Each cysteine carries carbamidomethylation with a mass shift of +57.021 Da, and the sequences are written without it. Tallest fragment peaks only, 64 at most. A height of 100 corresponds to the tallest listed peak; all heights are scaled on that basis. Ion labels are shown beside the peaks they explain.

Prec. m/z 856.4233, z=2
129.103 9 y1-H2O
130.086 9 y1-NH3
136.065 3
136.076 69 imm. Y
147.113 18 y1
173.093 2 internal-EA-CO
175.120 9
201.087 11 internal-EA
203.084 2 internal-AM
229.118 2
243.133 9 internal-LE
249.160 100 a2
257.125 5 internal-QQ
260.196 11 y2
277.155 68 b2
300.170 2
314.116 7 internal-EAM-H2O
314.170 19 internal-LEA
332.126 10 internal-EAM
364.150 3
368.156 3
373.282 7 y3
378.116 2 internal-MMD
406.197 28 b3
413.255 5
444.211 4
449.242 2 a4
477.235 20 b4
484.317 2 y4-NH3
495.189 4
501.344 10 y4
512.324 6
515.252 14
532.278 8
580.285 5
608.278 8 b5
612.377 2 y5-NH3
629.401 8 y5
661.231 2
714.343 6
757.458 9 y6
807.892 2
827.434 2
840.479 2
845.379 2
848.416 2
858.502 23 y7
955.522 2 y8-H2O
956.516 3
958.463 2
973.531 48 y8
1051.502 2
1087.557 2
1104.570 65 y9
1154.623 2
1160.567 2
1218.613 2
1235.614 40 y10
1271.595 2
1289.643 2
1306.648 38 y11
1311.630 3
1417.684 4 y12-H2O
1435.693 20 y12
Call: YLEAMMDTQQQLIK (prob. 99%)
Chemical formula: C74H122N18O24S2
Calculated mass: 1710.8321 Da
Precursor mass error: -0.0 ppm
Bonds covered: 12 of 13
Residues the ladder does not order: Y1-L2

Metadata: Species of origin: Nematostella vectensis. Enzyme used for proteolysis: trypsin. Data were collected on Q Exactive. The peak lists were processed by MaxQuant, which moves fragments of known charge to their 1+ m/z.